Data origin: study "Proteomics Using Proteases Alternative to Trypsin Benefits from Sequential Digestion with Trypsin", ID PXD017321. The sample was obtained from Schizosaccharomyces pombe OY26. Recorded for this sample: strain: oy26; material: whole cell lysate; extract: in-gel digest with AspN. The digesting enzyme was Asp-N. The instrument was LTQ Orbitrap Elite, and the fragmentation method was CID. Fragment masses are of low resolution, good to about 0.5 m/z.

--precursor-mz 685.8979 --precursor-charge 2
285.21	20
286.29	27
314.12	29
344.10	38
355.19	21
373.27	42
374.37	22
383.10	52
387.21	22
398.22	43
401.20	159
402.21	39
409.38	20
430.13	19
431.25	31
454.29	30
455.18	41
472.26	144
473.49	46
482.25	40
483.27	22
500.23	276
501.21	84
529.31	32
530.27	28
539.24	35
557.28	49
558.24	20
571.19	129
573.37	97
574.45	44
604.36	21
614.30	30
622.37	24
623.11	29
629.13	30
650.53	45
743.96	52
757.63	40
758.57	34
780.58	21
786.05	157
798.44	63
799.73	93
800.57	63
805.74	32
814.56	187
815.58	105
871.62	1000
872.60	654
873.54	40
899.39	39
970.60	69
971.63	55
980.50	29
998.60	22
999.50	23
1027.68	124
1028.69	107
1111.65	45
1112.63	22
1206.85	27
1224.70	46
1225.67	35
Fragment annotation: 573.37 [y5]; 757.63 [y7 +AL]; 814.56 [y8 +G]; 871.62 [y9 +G]; 970.60 [y10 +V]; 1027.68 [y11 +G]; 571.19 [y12(2+) +L]; 344.10 [b3 +DDL]; 401.20 [b4 +G]; 500.23 [b5 +V]; 557.28 [b6 +G]; 614.30 [b7 +G]; 798.44 [b9 +AL]; 899.39 [b10 +T]; 998.60 [b11 +V]; 1111.65 [b12 +L]; 1224.70 [b13 +L]; 355.19 [y3-H2O]; 454.29 [y4-H2O]; 383.10 [b4-H2O]; 482.25 [b5-H2O]; 539.24 [b6-H2O]; 980.50 [b11-H2O]; 529.31 [a6]; 472.26 [a5 or y4]; 402.21 [b4 M+1]; 501.21 [b5 M+1]; 558.24 [b6 M+1]; 574.45 [y5 M+1]; 815.58 [y8 M+1]; 872.60 [y9 M+1]; 1112.63 [b12 M+1]; 1225.67 [b13 M+1]
Top candidate: DDLGVGGALTVLLK [confident, 99%]
Modifications: none
Chemical formula: C61H107N15O20
Calculated mass: 1369.7817 Da
Share of listed intensity explained: 75%
Bonds covered: 11 of 13
Species: Schizosaccharomyces pombe
Observed mass: 1369.781 Da
Stretches of unproven order: A8-L9